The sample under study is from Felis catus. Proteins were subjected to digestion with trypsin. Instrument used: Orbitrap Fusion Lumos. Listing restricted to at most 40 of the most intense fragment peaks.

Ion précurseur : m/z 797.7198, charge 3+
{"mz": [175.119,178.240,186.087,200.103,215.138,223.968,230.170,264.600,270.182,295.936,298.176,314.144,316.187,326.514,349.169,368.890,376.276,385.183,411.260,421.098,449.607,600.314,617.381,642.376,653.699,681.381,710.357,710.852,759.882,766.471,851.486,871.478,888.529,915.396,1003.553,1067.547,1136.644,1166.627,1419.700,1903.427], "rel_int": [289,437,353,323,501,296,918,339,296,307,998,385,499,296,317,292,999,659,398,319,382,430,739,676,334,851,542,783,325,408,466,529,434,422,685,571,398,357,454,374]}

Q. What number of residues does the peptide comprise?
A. 19 amino acid residues.

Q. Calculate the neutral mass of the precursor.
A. First m/z − 1.00728, then × 3: 2390.138 Da.

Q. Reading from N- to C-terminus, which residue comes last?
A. The residue is lysine (K).

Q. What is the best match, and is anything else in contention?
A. NAQAIEDMVGYAQETQHEK[TMT6plex]
Probability correct: 99%

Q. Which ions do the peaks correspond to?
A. 376.276 [y1]; 642.376 [y3]; 871.478 [y5]; 600.314 [y8^2]; 1419.700 [y10]; 710.357 [y10^2]; 759.882 [y11^2]; 186.087 [b2]; 314.144 [b3]; 385.183 [b4]; 230.170 [whole tag]; 710.852 [y10^2+i]

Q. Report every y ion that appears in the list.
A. y1, y3, y5, y8, y10 and y11.

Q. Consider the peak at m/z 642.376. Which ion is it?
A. m/z 642.376 = y3; the last 3 residues (HEK), charge 1+.

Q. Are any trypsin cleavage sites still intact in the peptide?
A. Missed cleavages: none.

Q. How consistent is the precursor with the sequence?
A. The mass error is 0.0 ppm, as the calculated m/z is 797.7198.